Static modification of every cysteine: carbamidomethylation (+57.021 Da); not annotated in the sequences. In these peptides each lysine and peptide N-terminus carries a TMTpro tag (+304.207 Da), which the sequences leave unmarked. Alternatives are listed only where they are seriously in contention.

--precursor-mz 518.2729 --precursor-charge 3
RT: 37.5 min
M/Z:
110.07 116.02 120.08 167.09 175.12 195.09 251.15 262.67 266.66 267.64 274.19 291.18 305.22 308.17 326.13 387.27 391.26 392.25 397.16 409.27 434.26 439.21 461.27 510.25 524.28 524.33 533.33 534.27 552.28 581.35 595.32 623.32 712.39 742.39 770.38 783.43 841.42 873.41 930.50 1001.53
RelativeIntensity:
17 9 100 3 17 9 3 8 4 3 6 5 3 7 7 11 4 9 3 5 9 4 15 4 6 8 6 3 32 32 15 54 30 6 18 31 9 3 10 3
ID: SCAFAMGHLVR - very high, 99%
PTMs: only the fixed ones
Elemental formula: C61[13C]7H110N18[15N]2O17S2
Theoretical neutral mass: 1551.7975 Da
Matched intensity: 88%
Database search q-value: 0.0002
Protein match: Proteasome adapter and scaffold protein ECM29 (ECPAS, Q5VYK3)
Location: 1419-1429
Protein's organism: Homo sapiens
Measured neutral mass: 1551.797 Da
Order not shown by the fragments: none
Identified fragments:
immonium H	110.07
immonium F	120.08
int GH-28	167.09
y1	175.12
int GH	195.09
int HL	251.15
y4^2	262.67
y2	274.19
y5^2	291.18
whole tag	305.22
int GHL	308.17
int MGH	326.13
y3	387.27
b1	392.25
int AMGH	397.16
int MGHL	439.21
a2	524.28
y4	524.33
b2-18	534.27
b2	552.28
y5	581.35
a3	595.32
b3	623.32
y6	712.39
a4	742.39
b4	770.38
y7	783.43
b5	841.42
y8	930.50
y9	1001.53

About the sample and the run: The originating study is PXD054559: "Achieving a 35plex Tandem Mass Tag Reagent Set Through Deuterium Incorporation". Source species: Homo sapiens. Experimental condition: material: cells. Digestion: trypsin. Precursor fragmentation: HCD.